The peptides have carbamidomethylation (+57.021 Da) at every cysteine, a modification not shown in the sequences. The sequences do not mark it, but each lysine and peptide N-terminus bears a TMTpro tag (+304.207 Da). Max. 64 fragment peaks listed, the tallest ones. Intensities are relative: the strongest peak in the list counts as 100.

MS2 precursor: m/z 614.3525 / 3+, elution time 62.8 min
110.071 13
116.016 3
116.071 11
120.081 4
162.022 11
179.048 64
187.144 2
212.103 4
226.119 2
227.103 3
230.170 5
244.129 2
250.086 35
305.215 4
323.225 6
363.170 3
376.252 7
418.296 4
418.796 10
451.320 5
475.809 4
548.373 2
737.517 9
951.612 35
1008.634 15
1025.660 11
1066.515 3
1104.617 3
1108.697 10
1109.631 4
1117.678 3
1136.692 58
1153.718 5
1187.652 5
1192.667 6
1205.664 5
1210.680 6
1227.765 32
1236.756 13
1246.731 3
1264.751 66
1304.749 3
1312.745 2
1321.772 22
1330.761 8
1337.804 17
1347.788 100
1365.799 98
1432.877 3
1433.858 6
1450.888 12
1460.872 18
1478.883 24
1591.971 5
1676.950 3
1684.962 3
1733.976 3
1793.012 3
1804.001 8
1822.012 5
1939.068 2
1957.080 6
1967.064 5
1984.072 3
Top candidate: KVDGQQTIIAC [near certain]
Formula: C67[13C]14H139N17[15N]4O24S
Error: -0.9 ppm
Explained intensity: 70%
Protein: F-actin-capping protein subunit alpha-2 (Capza2, Q3T1K5)
Organism: Rattus norvegicus
Measured neutral mass: 1840.036 Da
Termini: one end was not made by the enzyme
Order not fixed by the main ion series: none
Interpreted peaks:
b7-H2O	1347.788
b7	1365.799
b6	1264.751
y1	179.048
b5	1136.692
y2	250.086
b3	951.612
b8	1478.883
b8-H2O	1460.872
a7	1337.804
b4	1008.634
a6	1236.756
a8	1450.888
b2²⁺	418.796
a5	1108.697
b1	737.517
b9	1591.971
cleaved tag	305.215
y3	363.170
b6-H2O	1246.731

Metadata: Derived from Rattus norvegicus. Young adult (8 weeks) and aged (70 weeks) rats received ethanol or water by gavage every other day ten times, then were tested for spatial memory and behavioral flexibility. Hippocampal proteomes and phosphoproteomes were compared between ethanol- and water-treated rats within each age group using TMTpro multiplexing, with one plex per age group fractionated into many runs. Recorded for this sample: material: hippocampus; time: young adult (8 weeks old at start); tmt mix: ethanol gavage and water gavage rats; fraction: 5. The protease used was trypsin. Mass spectrometer: Q Exactive HF.